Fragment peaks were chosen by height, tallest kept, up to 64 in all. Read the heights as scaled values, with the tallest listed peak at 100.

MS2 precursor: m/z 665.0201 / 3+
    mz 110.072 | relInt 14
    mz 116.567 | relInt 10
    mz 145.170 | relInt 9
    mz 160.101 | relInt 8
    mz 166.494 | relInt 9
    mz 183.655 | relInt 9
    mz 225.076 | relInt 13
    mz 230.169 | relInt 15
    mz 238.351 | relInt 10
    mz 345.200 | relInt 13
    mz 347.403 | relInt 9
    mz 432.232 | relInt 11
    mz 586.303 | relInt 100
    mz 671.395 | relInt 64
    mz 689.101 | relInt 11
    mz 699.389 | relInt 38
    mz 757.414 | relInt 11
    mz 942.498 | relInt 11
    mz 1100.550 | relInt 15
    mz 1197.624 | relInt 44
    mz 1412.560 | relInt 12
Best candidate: [TMT6plex]-DSPGIPPSANAH[Carbamidomethyl]QLFR
Est. probability: 70%
Neutral mass: 1992.038 Da
Assigned peaks: 757.41: y(5); 942.50: y(7); 1100.55: y(9); 1197.62: y(10); 345.20: b(1); 432.23: b(2); 586.30: b(4); 699.39: b(5); 671.40: a(5); 110.07: immonium H; 230.17: tag ion

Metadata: The sample was obtained from Homo sapiens. The protease used was trypsin.